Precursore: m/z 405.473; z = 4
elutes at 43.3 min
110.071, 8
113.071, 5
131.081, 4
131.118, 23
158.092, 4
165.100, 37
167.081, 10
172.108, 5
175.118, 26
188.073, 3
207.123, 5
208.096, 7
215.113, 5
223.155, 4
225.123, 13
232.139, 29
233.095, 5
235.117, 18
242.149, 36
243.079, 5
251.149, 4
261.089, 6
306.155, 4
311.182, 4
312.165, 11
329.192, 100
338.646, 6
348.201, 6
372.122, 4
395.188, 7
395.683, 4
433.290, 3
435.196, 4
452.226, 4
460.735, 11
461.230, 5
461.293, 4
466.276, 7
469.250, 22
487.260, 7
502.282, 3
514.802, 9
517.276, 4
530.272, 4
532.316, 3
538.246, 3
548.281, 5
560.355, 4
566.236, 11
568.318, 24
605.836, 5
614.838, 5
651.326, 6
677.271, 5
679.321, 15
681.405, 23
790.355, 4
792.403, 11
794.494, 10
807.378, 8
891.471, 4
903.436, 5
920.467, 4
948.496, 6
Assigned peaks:
175.118	y1 +R
232.139	y2 +G
329.192	y3 +P
165.100	y3++
487.260	y5 +GT
242.149	b2 +LQ
807.378	b7
920.467	b8 +I
460.735	b8++
517.276	b9++ +I
158.092	y1-NH3
215.113	y2-NH3
311.182	y3-H2O
312.165	y3-NH3
469.250	y5-H2O
568.318	y6-H2O
681.405	y7-H2O
466.276	y9-H2O++
514.802	y10-H2O++
614.838	y12-H2O++
225.123	b2-NH3
790.355	b7-NH3
395.188	b7-H2O++
395.683	b7-NH3++
903.436	b8-NH3
452.226	b8-NH3++
207.123	internal PH-CO
223.155	internal HI-CO
233.095	internal ME-CO
235.117	internal PH
243.079	internal ME-H2O
251.149	internal HI
261.089	internal ME
306.155	internal APH
348.201	internal PHI
435.196	internal EAPH
560.355	internal PHIIV
110.071	imm. H
Likeliest peptide: LQMEAPHIIVGTPGR - 0.99
Modifications: none
Formula: C71H119N21O20S
Explained intensity: 74%
Bond coverage: 8 of 14
Protein: Eukaryotic initiation factor 4A-I (EIF4A1, P60842)
Measured neutral mass: 1617.863 Da
Order not fixed by the main ion series: L1-Q2, M3-H7, G11-T12

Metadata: The sample derives from Homo sapiens. Protease for the digest: trypsin. These are HCD spectra.